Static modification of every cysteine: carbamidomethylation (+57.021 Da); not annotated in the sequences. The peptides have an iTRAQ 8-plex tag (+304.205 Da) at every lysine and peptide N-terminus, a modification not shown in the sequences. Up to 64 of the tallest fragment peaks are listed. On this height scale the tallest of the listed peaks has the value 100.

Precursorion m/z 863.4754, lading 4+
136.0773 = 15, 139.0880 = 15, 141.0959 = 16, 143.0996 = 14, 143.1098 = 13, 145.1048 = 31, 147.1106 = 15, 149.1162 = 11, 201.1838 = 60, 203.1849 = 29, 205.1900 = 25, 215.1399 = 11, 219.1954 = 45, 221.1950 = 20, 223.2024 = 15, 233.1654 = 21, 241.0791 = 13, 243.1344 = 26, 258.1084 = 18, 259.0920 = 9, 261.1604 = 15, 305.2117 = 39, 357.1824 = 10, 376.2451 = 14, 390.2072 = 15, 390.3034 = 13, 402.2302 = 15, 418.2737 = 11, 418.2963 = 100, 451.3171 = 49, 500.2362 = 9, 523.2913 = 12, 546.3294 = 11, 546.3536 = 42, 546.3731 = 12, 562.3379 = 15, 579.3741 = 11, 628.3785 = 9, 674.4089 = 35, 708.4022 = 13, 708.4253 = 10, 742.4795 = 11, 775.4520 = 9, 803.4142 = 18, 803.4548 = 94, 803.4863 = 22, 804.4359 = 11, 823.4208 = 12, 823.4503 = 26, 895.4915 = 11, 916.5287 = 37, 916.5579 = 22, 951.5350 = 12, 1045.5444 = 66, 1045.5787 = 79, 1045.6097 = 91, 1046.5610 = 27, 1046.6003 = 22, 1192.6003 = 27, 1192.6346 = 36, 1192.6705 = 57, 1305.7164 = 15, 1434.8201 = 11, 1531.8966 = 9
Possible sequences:
- LQQELEFLEVQEEYIKDEQK | 99%
Modifications: only the fixed ones | Elemental formula: C134[13C]21H248N35[15N]3O49 | Theoretical neutral mass: 3449.8698 Da | Precursor error: +0.8 ppm | Measured neutral mass: 3449.872 Da | Residues whose order the peaks leave open: E9-Q11, Y14-I15
What each peak is:
136.0773 = 15 = imm(Y), 139.0880 = 15 = n/a, 141.0959 = 16 = n/a, 143.0996 = 14 = n/a, 143.1098 = 13 = n/a, 145.1048 = 31 = n/a, 147.1106 = 15 = n/a, 149.1162 = 11 = n/a, 201.1838 = 60 = n/a, 203.1849 = 29 = n/a, 205.1900 = 25 = n/a, 215.1399 = 11 = n/a, 219.1954 = 45 = n/a, 221.1950 = 20 = n/a, 223.2024 = 15 = n/a, 233.1654 = 21 = n/a, 241.0791 = 13 = n/a, 243.1344 = 26 = n/a, 258.1084 = 18 = n/a, 259.0920 = 9 = n/a, 261.1604 = 15 = n/a, 305.2117 = 39 = whole tag, 357.1824 = 10 = n/a, 376.2451 = 14 = n/a, 390.2072 = 15 = n/a, 390.3034 = 13 = a1, 402.2302 = 15 = n/a, 418.2737 = 11 = n/a, 418.2963 = 100 = b1, 451.3171 = 49 = y1, 500.2362 = 9 = internal QELE, 523.2913 = 12 = n/a, 546.3294 = 11 = n/a, 546.3536 = 42 = b2, 546.3731 = 12 = n/a, 562.3379 = 15 = n/a, 579.3741 = 11 = y2, 628.3785 = 9 = y5^2, 674.4089 = 35 = b3, 708.4022 = 13 = n/a, 708.4253 = 10 = y3, 742.4795 = 11 = n/a, 775.4520 = 9 = n/a, 803.4142 = 18 = n/a, 803.4548 = 94 = b4, 803.4863 = 22 = n/a, 804.4359 = 11 = n/a, 823.4208 = 12 = n/a, 823.4503 = 26 = y4, 895.4915 = 11 = y9^2, 916.5287 = 37 = b5, 916.5579 = 22 = n/a, 951.5350 = 12 = n/a, 1045.5444 = 66 = n/a, 1045.5787 = 79 = b6, 1045.6097 = 91 = n/a, 1046.5610 = 27 = n/a, 1046.6003 = 22 = n/a, 1192.6003 = 27 = n/a, 1192.6346 = 36 = b7, 1192.6705 = 57 = n/a, 1305.7164 = 15 = b8, 1434.8201 = 11 = n/a, 1531.8966 = 9 = y7

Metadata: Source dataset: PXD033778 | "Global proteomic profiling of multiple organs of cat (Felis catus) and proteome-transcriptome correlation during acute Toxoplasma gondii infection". The biological source of the sample is Felis catus. Sample details: time: 7 days post-infection. The proteins underwent trypsin digestion. The peptides were measured on TripleTOF 5600.